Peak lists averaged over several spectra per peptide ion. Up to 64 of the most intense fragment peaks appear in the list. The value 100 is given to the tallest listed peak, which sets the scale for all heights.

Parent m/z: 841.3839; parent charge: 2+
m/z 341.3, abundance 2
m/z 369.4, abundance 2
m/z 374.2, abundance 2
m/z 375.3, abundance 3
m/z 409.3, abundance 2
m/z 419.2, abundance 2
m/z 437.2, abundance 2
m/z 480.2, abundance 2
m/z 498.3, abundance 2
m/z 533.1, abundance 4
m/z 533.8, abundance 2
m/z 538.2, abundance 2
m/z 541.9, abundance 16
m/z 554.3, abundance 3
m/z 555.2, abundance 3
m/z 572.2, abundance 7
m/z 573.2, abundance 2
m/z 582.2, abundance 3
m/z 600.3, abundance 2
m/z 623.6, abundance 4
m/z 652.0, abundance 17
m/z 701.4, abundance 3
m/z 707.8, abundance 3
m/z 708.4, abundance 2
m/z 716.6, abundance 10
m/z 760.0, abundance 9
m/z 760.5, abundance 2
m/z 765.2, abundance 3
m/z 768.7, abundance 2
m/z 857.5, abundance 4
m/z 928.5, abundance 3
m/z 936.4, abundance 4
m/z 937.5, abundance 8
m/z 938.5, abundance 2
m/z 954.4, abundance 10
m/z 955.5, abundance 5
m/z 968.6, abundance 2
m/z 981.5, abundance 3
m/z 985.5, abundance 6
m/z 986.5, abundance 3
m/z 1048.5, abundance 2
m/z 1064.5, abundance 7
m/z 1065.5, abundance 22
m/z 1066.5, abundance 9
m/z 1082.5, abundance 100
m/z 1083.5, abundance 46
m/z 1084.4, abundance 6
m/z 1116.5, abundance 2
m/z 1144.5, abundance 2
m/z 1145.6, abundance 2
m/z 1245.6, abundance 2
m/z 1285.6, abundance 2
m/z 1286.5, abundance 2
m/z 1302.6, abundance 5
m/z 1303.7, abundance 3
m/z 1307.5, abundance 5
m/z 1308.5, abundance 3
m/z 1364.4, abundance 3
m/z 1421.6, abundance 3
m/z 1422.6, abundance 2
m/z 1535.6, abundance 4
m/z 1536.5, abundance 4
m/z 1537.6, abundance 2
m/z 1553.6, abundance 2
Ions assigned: 375.3 -> y4, 538.2 -> y5, 701.4 -> y6, 857.5 -> y7, 928.5 -> y8, 985.5 -> y9, 1082.5 -> y10, 541.9 -> y10++, 1302.6 -> y12, 652.0 -> y12++, 716.6 -> y13++, 760.0 -> y14++, 981.5 -> b9, 1144.5 -> b10, 1307.5 -> b11, 1421.6 -> b13, 1535.6 -> b14, 1064.5 -> y10-H2O, 1065.5 -> y10-NH3, 419.2 -> b4-H2O, 582.2 -> b5-H2O, 572.2 -> a5, 986.5 -> y9 iso1, 1066.5 -> y10-NH3 iso1, 1083.5 -> y10 iso1, 1145.6 -> b10 iso1, 1303.7 -> y12 iso1, 1308.5 -> b11 iso1, 1422.6 -> b13 iso1, 1536.5 -> b14 iso1
Rank 1: YSEGYPGARYYGGNK, 99%
Modifications: none
Formula: C76H104N20O24
Theoretical neutral mass: 1680.7532 Da
Intensity explained: 76%
Bond coverage: 12 of 14
Source protein: Probable serine hydroxymethyltransferase, cytosolic (SPAC24C9.12c, O13972)
Position in protein: 59-73
Protein's organism: Schizosaccharomyces pombe

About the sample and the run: Taxonomy: Schizosaccharomyces pombe. The experiment used CID for fragmentation. Fragment masses are of low resolution, good to about 0.5 m/z.